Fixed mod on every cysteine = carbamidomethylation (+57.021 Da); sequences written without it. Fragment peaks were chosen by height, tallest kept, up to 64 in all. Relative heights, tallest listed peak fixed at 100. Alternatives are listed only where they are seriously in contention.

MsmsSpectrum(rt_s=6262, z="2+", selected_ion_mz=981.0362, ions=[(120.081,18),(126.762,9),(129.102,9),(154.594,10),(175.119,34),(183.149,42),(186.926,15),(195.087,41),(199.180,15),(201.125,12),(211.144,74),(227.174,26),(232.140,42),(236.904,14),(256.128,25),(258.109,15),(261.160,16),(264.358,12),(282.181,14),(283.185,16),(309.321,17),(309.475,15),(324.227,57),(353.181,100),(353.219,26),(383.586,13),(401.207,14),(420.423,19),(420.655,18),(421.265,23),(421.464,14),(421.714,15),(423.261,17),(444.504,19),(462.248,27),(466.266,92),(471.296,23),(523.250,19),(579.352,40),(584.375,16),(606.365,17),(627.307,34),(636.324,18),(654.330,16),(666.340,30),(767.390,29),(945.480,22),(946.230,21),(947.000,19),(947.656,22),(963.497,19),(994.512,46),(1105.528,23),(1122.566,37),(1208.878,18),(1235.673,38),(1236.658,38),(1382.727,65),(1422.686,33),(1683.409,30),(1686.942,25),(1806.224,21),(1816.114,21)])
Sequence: (+27.99)-NIPLLFLQNITGFMVGR (90%)
Formula: C91H145N23O23S | Calculated monoisotopic mass: 1960.0604 Da | Matched intensity: 39% | Bond coverage: 11 of 16 | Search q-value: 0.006 | Source protein: Methylcrotonoyl-CoA carboxylase beta chain, mitochondrial (MCCC2, Q9HCC0) | Taxon: Homo sapiens
Peak annotations: 120.081 -> immonium F, 175.119 -> y1, 232.140 -> y2, 256.128 -> b2, 324.227 -> int. IPL, 353.181 -> b3, 462.248 -> y4, 466.266 -> b4, 471.296 -> int. PLLF, 579.352 -> b5, 666.340 -> y6, 767.390 -> y7, 994.512 -> y9, 1122.566 -> y10, 1382.727 -> y12

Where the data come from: The sample analysed here came from Homo sapiens. The sample: strain: HEK 293 Jump In T-REx; material: cells; genotype: overexpression of strep-HA-tagged SLC15A3; treatment: doxycycline induction; dose: 1 µg/mL doxycycline; time: 24 h induction; medium: high-glucose DMEM with 10% FBS; extract: StrepTactin affinity purification. Proteins were cut into peptides with trypsin. Fragment spectra were generated by HCD and measured on Q Exactive.